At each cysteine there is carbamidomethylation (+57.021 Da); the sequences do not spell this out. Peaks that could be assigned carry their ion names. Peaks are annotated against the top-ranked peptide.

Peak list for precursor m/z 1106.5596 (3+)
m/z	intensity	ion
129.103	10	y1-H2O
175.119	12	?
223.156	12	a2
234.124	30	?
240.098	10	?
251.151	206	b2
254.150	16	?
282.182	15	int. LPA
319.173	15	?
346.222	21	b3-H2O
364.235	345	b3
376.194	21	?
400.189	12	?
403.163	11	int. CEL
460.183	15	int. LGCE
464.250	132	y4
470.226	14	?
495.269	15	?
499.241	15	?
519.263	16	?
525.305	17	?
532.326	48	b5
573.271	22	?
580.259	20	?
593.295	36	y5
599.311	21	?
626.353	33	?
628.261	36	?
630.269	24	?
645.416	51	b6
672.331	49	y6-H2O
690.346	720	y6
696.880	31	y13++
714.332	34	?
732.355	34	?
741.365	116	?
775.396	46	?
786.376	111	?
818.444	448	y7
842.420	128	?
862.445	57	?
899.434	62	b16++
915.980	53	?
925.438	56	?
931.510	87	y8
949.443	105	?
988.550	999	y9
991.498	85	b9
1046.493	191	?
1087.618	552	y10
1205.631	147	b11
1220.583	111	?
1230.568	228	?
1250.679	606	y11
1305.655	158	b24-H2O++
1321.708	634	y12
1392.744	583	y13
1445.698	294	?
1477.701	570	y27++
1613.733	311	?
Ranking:
- LHLPALGCELTTM(ox)SQEQAAYVGIKPEGPYK, 99%
Modified residues: oxidation on M13
Molecular formula: C147H233N37O46S2
Error: +2.9 ppm
Share of listed intensity explained: 75%
Cleavages seen: 17 of 29
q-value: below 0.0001
Protein: Adenosylhomocysteinase (TGRH88_044740, A0A7J6K055)
Protein positions: 553-582
Species: Toxoplasma gondii
Measured neutral mass: 3316.657 Da

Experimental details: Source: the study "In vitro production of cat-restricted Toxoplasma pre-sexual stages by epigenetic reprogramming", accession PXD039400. The study covers Homo sapiens and Toxoplasma gondii RH. The study tests whether the transcription factors AP2XII-1 and AP2XI-2 repress merozoite genes in Toxoplasma tachyzoites. Human fibroblasts were infected with an RH strain in which both factors carry auxin-inducible degrons. The cells were treated with indole-3-acetic acid for 24, 32 or 48 h or mock-treated, and whole-proteome changes were measured in three biological replicates per condition. Sample conditions: strain: RH AP2XII-1 mAID / AP2XI-2 mAID; material: infected human foreskin fibroblast cells; genotype: AP2XII-1 and AP2XI-2 conditional double knockdown (auxin-inducible degron); treatment: indole-3-acetic acid (AP2 depletion); time: 48 h; medium: DMEM with 10% fetal bovine serum. Proteins were proteolysed with trypsin. Spectra from Q Exactive HF.